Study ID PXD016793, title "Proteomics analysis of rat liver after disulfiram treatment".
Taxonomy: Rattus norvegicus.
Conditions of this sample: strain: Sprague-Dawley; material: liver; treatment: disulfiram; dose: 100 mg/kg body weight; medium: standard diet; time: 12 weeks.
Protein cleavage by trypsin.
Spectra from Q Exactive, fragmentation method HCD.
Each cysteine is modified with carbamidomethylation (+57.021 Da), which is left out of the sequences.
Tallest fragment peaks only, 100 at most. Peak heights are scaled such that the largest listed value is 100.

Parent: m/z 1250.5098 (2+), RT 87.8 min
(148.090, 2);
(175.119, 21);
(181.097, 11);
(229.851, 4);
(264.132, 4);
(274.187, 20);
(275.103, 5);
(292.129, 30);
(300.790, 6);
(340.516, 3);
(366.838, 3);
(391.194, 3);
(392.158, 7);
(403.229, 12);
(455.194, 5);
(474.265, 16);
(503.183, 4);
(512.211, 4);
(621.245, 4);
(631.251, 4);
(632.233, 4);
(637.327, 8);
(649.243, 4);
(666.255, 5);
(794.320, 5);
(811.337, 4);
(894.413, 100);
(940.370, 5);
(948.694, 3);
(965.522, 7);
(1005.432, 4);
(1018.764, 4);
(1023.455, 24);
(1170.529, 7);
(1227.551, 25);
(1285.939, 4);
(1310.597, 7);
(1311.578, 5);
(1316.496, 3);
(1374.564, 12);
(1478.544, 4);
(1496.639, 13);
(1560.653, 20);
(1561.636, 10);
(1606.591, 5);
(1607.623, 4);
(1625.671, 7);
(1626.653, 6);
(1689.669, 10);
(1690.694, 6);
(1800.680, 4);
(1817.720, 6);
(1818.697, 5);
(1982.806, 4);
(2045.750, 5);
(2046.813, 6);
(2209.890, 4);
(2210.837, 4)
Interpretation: YQYGGNQEGEM(+15.99)GFEPCYAEVR
Posterior probability: 99%
Formula: C107H150N28O38S2
Calculated monoisotopic mass: 2499.0107 Da
Bonds covered: 16 of 20
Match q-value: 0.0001
Protein's organism: Rattus norvegicus
Labelled peaks: 175.119 y1 +R, 274.187 y2 +V, 403.229 y3 +E, 474.265 y4 +A, 637.327 y5 +Y, 894.413 y7 +PC, 1023.455 y8 +E, 1170.529 y9 +F, 1227.551 y10 +G, 1374.564 y11 +M(+15.99), 1560.653 y13 +GE, 1689.669 y14 +E, 1817.720 y15 +Q, 292.129 b2 +YQ, 455.194 b3 +Y, 512.211 b4 +G, 811.337 b7 +GNQ, 940.370 b8 +E, 1606.591 b14, 1005.432 y8-18, 1496.639 y13-64, 275.103 b2-17, 666.255 b6-17, 794.320 b7-17, 264.132 a2, 392.158 int YGGN